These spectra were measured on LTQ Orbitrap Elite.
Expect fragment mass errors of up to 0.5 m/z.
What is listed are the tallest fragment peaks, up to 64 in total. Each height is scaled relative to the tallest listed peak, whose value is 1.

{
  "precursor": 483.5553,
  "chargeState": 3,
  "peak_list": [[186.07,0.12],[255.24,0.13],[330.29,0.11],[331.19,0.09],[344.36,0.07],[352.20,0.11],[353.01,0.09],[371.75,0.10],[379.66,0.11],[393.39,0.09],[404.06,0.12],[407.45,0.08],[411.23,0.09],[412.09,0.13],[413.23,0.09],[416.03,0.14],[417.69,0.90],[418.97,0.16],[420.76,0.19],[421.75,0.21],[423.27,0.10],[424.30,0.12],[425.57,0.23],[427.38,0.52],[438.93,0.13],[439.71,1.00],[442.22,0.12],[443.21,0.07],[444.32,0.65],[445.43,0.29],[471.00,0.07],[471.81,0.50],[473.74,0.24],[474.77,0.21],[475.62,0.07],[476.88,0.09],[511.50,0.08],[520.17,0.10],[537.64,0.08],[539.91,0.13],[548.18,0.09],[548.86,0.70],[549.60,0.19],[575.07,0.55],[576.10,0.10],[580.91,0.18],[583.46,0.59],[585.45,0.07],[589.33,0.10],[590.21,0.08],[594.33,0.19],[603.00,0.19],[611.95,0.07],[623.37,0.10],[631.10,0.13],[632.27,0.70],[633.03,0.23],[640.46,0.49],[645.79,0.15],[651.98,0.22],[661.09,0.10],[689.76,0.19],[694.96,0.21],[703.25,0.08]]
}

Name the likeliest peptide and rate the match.
1. ANS(ph)GQAHKDEALK: 90%
2. AGLAGQPDRDPS(ph)GK: 5%

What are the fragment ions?
186.07: b2+, 352.20: y6++, 420.76: y7++, 520.17: b5-H2O+ or y9++, 548.86: y10++, 575.07: y5+, 576.10: y5+ M+1, 583.46: y11-H3PO4++, 603.00: b12-H3PO4++, 632.27: y11++, 640.46: y12-H3PO4++, 651.98: b12++, 703.25: y6+

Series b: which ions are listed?
b2 and b12.

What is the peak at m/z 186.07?
m/z 186.07 represents b2+, namely the first 2 residues (AN), charge 1+.

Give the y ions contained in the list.
y5, y6, y7, y10 and y11.